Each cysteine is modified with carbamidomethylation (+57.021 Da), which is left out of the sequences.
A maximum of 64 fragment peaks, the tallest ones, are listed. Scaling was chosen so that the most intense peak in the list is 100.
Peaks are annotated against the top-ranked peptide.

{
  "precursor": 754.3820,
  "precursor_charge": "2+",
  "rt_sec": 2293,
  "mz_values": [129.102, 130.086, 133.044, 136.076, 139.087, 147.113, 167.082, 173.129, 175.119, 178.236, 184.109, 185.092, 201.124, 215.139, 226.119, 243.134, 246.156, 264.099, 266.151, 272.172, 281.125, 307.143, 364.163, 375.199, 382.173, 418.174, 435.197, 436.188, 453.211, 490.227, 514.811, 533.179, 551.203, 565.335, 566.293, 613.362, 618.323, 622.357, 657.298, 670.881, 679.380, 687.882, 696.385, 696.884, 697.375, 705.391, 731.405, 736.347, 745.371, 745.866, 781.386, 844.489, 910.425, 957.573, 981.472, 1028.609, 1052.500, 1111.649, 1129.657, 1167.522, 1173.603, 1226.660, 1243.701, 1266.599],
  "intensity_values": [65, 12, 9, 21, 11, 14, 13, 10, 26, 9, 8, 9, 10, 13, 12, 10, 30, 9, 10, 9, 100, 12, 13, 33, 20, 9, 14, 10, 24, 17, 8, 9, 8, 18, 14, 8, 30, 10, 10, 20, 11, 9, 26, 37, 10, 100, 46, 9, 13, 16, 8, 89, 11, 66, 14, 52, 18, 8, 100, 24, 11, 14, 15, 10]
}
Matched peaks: b2-H3PO4+ 167.082, y1+ 175.119, y2+ 246.156, b3-H3PO4+ 281.125, y3+ 375.199, b4-H3PO4+ 382.173, b5-H3PO4+ 453.211, y4+ 490.227, y9++ 514.811, b5-H2O+ 533.179, y10++ 565.335, b6-H3PO4+ 566.293, y5+ 618.323, y11++ 622.357, y12++ 670.881, b7-H3PO4+ 679.380, precursor-H3PO4++ 705.391, y6+ 731.405, precursor-H2O++ 745.371, precursor-NH3++ 745.866, y7+ 844.489, y8+ 957.573, y9+ 1028.609, y10-H2O+ 1111.649, y10+ 1129.657, y11+ 1243.701
Proposed sequence: S(ph)PNTAILIKDEAR
Certainty: 99%
Could also be: n/a
Formula: C61H107N18O24P
Matched intensity: 63%
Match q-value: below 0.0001
Source protein: SRC kinase signaling inhibitor 1 (Srcin1, Q9QWI6)
Taxon: Mus musculus
Precursor neutral mass: 1506.749 Da
Residues whose order the peaks leave open: none

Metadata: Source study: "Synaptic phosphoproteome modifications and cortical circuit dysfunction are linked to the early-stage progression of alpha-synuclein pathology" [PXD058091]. Source species: Mus musculus. Recorded for this sample: strain: C57; material: sensorimotor cortex homogenate; treatment: alpha-synuclein preformed fibrils; time: 3 months post-injection; extract: phosphopeptide enrichment (PolyMAC). The peptides come from proteins digested with trypsin. Acquisition details: instrument Orbitrap Fusion Lumos, fragmentation HCD.